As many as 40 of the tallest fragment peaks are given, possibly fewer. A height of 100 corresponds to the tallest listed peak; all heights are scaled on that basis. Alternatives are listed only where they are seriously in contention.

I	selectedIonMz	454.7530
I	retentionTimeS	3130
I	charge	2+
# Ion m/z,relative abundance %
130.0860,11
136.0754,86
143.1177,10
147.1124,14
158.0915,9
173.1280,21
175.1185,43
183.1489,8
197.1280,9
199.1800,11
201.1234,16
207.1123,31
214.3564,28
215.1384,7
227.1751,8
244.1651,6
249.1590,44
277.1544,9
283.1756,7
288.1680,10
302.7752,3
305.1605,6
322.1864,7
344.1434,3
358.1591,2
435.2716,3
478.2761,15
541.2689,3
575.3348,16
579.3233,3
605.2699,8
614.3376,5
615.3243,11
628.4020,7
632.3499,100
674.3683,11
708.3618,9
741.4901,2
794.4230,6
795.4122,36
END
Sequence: LYGPGVFR
P(correct): 99%
Modified residues: none
Precursor mass error: -0.2 ppm
Order not shown by the fragments: G5-V6
Fragment annotation:
y6	632.3499
imm(Y)	136.0754
a2	249.1590
y1	175.1185
y7	795.4122
y4	478.2761
y6-NH3	615.3243
y5^2	288.1680
y1-NH3	158.0915
b2	277.1544
y2	322.1864
y2-NH3	305.1605

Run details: Peptides were produced with trypsin as the protease. Measurements were performed with Q Exactive as the instrument.